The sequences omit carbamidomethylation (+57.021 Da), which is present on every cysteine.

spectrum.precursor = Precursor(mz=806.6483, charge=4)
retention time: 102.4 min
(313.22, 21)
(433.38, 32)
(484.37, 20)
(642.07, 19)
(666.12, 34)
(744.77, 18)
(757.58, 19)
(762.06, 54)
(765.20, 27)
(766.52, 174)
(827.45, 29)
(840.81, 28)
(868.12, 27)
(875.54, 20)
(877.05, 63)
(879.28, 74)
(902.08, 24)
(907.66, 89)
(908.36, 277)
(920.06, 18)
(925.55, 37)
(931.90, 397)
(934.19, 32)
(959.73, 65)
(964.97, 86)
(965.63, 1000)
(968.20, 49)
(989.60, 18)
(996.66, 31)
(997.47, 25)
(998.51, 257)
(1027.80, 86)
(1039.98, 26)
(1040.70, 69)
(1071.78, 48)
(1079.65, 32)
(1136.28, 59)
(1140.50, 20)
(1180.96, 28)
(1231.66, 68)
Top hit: SGSVTASDVAAAKSGAEDLVNTLTAHTVHPSTE (confidence 90%)
Formula: C134H219N39O53
Calculated mass: 3222.5640 Da
Error: +0.0 ppm
Bonds covered: 11 of 32
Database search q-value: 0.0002
Protein match: Reticulon-like protein 1 (rtn1, P53694)
Location: 12-44
Observed mass: 3222.564 Da
Order not fixed by the main ion series: S1-S3, A6-D8, V9-A10, A11-S14, A16-E17, D18-L23, T24-A25, H26-H29, P30-E33
Fragment matches: 313.22 [b(4)-H2O]; 433.38 [y(4)]; 840.81 [y(25) 3+]; 868.12 [y(16) 2+]; 875.54 [b(10)]; 907.66 [y(8)]; 931.90 [y(28) 3+]; 965.63 [y(29) 3+]; 968.20 [y(18) 2+]; 996.66 [y(19) 2+]; 998.51 [y(30) 3+]; 1079.65 [y(10)]

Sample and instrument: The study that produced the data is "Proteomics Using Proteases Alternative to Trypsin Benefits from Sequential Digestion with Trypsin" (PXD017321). Organism: Schizosaccharomyces pombe OY26. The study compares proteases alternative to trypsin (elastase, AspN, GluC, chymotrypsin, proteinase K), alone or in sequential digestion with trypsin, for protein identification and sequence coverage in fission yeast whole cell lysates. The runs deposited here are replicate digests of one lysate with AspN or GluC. Recorded for this sample: strain: oy26; material: whole cell lysate; extract: in-gel digest with GluC. Enzyme used for proteolysis: Glu-C. Instrument used: LTQ Orbitrap Elite. Fragmentation used: CID. Fragment masses are of low resolution, good to about 0.5 m/z.